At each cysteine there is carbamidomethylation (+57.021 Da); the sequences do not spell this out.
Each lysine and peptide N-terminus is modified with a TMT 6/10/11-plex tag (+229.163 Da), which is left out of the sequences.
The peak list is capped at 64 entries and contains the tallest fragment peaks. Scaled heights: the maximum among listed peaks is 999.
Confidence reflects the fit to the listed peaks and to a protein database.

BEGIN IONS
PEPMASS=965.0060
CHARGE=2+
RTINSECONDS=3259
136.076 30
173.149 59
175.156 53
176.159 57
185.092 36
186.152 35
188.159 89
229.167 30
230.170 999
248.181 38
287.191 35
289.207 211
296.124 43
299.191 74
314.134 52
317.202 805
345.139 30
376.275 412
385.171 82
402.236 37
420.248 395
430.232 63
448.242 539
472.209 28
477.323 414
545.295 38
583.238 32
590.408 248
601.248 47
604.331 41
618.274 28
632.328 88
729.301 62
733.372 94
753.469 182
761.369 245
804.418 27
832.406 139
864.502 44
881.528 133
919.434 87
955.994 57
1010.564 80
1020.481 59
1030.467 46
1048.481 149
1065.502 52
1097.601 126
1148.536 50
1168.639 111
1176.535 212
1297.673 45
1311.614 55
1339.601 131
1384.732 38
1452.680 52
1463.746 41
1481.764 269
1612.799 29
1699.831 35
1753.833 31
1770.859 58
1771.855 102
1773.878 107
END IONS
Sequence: SMPSEASEQYLTK (confidence 99%)
Modifications: only the fixed ones
Formula: C78[13C]8H139N17[15N]2O28S
Monoisotopic mass: 1927.9967 Da
Share of listed intensity explained: 86%
Observed mass: 1927.997 Da
Peak labels: y1 at 376.28, y2 at 477.32, y3 at 590.41, y4 at 753.47, y5 at 881.53, y6 at 1010.56, y7 at 1097.60, y8 at 1168.64, y9 at 1297.67, y11 at 1481.76, y12 at 1612.80, b1 at 317.20, b2 at 448.24, b3 at 545.30, b4 at 632.33, b5 at 761.37, b6 at 832.41, b7 at 919.43, b8 at 1048.48, b9 at 1176.54, b10 at 1339.60, b11 at 1452.68, y5-NH3 at 864.50, y11-H2O at 1463.75, b2-H2O at 430.23, b8-H2O at 1030.47, a1 at 289.21, a2 at 420.25, a4 at 604.33, a5 at 733.37, a8 at 1020.48, a10 at 1311.61, parent-H2O²⁺ at 955.99, int PS at 185.09, int PSE-H2O at 296.12, int PSE at 314.13, int SEQ at 345.14, int PSEA at 385.17, int PSEASE at 601.25, Y immonium at 136.08, cleaved tag at 230.17

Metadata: Species in the dataset: Homo sapiens and Mus musculus. Experimental condition: method: TMT isobaric labelling, high pH reversed-phase fractionation, nanoLC-MS/MS DDA; fraction: fraction 10. Proteolytic enzyme: trypsin. Peptide fragmentation: HCD.